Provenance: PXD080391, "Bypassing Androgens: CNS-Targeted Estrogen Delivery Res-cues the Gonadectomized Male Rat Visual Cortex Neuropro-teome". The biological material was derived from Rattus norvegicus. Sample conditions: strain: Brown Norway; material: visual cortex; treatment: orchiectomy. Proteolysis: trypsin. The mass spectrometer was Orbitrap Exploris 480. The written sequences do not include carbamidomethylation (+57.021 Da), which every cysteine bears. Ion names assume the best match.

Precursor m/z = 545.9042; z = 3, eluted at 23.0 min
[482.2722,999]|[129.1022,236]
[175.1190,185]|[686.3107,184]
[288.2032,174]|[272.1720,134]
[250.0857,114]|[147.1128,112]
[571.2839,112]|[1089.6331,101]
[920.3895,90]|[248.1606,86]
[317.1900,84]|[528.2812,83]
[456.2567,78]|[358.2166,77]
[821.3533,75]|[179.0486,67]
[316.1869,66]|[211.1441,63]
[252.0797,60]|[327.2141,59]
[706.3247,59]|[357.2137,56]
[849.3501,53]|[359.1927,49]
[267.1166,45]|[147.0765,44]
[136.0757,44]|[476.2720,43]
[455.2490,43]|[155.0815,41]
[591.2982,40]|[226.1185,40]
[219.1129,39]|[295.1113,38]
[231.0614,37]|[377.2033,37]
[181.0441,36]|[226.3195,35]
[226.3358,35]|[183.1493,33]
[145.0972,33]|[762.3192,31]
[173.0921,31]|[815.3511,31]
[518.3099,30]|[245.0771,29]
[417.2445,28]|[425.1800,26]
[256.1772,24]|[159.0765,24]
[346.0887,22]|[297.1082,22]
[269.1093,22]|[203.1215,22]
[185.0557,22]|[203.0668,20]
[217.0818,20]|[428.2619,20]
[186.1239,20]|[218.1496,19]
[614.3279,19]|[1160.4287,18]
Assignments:
m/z 129.1022: y1-H2O
m/z 686.3107: b6
m/z 147.1128: y1
m/z 571.2839: b5
m/z 248.1606: y2
m/z 456.2567: b4
m/z 821.3533: y7
m/z 327.2141: b3
m/z 706.3247: y6
m/z 359.1927: y3-H2O
m/z 476.2720: y4
m/z 591.2982: y5
m/z 377.2033: y3
m/z 815.3511: b7
m/z 256.1772: b2
m/z 346.0887: int(DDD)
m/z 428.2619: a4
m/z 1160.4287: b10
Proposed sequence: RVAEDDEDDDVETK (99%)
Modifications: none
Theoretical neutral mass: 1634.6908 Da
Precursor error: +0.0 ppm
Matched intensity: 28%
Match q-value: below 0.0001
Measured neutral mass: 1634.691 Da
Order not shown by the fragments: R1-V2